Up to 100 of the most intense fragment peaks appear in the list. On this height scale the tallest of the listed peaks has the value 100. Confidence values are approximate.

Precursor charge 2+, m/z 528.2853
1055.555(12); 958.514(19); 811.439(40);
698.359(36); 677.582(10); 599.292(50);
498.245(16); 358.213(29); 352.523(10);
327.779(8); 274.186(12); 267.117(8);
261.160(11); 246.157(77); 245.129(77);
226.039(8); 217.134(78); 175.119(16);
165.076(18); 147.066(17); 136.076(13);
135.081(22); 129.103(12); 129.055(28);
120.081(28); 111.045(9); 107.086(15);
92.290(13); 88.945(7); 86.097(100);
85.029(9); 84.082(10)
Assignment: PFLVTHDAR (confidence 99%)
Modified residues: none
Elemental formula: C48H74N14O13
Cleavages seen: 7 of 8
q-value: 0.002
Source protein: 40S ribosomal protein S4 (FUG_LOCUS55317, A0A4E9D9E9)
Residues: 777-785
Precursor neutral mass: 1054.556 Da
Order taken from the database: H6-D7
Peak labels: immonium L/I 86.097; a2 217.134; b2 245.129; y2 246.157; y5 599.292; y7 811.439; y6 698.359; b3 358.213; immonium F 120.081; y8 958.514; y1 175.119; y4 498.245; int(FL) 261.160

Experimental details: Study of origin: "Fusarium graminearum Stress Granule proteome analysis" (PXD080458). Organism of origin: Fusarium graminearum. Proteolytic enzyme: trypsin. Instrument | Q Exactive.